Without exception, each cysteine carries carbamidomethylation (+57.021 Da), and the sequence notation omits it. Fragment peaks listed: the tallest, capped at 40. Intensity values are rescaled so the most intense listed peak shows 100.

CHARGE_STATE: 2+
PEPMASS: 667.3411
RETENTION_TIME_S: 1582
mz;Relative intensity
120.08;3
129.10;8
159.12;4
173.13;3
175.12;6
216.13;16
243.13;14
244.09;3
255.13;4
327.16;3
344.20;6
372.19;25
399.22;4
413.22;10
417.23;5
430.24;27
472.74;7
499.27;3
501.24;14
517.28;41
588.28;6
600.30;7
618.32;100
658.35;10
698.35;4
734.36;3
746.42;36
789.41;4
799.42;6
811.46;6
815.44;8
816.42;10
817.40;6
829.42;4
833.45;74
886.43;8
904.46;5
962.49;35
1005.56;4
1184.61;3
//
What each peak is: {"y1 +R": 175.12, "y4 +PSA": 430.24, "y5 +S": 517.28, "y6 +T": 618.32, "y7 +K": 746.42, "y8 +S": 833.45, "y8^2+": 417.23, "y9 +E": 962.49, "b3 +[Gln->pyro-Glu]-QFL": 372.19, "b4 +E": 501.24, "b5 +S": 588.28, "b7 +KT": 817.40, "y4-NH3": 413.22, "y5-H2O": 499.27, "y6-H2O": 600.30, "y8-H2O": 815.44, "y8-NH3": 816.42, "y9-H2O^2+": 472.74, "b6-H2O": 698.35, "b8-H2O": 886.43, "a3": 344.20, "p-H2O^2+": 658.35, "int(SK)": 216.13, "int(LE)": 243.13, "F immonium": 120.08}
Peptide call: [Gln->pyro-Glu]-QFLESKTSPSAR, 99%
Mods: cyclisation to pyroglutamate on the N-terminus | Molecular formula: C58H92N16O20 | Theoretical neutral mass: 1332.6674 Da | Precursor error: +0.2 ppm | Intensity explained: 88% | Neutral mass: 1332.668 Da | Stretches of unproven order: Q1-L3, P9-A11

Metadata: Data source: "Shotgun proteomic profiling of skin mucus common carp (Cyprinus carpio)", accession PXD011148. The sample was taken from Cyprinus carpio. Mucus solubilized in urea/thiourea/CHAPS lysis buffer, sonicated; 1D SDS-PAGE, silver staining, in-gel trypsin digestion; nano-LC on a 25 cm PepMap C18 column, TripleTOF 5600+ with IDA library runs and SWATH quantification. Recorded for this sample: material: skin mucus; treatment: Ichthyophthirius multifiliis exposure by cohabitation; time: 9 days post-exposure; group: exposed 9 days. Digestion of the proteins employed trypsin. MS/MS acquired on TripleTOF 5600.